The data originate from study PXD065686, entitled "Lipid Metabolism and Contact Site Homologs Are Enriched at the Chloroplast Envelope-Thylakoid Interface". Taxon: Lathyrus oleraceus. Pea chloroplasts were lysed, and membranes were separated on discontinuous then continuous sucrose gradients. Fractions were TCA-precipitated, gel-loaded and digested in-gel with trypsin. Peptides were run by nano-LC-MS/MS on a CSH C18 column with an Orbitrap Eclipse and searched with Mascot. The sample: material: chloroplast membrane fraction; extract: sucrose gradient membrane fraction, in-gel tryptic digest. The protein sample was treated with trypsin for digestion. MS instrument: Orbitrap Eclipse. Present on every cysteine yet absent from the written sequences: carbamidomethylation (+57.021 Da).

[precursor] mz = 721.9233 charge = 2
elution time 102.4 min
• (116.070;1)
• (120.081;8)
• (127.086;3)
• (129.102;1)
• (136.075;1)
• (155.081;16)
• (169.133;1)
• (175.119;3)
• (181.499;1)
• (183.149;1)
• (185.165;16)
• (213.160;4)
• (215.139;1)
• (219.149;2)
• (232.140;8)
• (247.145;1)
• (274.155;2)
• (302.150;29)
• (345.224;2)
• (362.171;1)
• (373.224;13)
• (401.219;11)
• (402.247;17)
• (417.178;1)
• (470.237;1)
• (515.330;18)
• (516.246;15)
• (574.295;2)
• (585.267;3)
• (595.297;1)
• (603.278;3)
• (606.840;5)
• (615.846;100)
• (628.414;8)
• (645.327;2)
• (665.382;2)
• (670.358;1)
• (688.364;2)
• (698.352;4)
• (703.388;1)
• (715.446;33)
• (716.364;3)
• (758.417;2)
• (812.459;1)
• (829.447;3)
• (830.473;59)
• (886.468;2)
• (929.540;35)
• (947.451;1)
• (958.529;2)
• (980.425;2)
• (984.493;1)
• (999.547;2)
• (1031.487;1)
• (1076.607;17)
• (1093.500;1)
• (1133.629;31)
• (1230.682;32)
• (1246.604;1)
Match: LVPGFVDSIIGIGR
ID confidence: 0.99
Modifications: none
Formula: C67H111N17O18
Error: +1.9 ppm
Matched intensity: 88%
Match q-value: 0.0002
Organism: Pisum sativum
Order taken from the database: none
Matched peaks:
Imm-F: 120.081
internal PG-CO: 127.086
internal PG: 155.081
y1: 175.119
a2: 185.165
b2: 213.160
internal FV-CO: 219.149
y2: 232.140
internal FV: 247.145
internal PGF: 302.150
y3: 345.224
internal FVD: 362.171
internal VPGF: 401.219
y4: 402.247
y5: 515.330
internal PGFVD: 516.246
internal PGFVDS: 603.278
y12-H2O(2+): 606.840
y12(2+): 615.846
y6: 628.414
y13(2+): 665.382
y7: 715.446
y8-H2O: 812.459
y8: 830.473
y9: 929.540
y10: 1076.607
y11: 1133.629
y12: 1230.682
Further peaks fit a co-eluting peptide: HLSDPFGNNLLTVIAGNVER (3+, m/z 722.72): y5 574.295, y6 645.327, y7 758.417, y9 958.529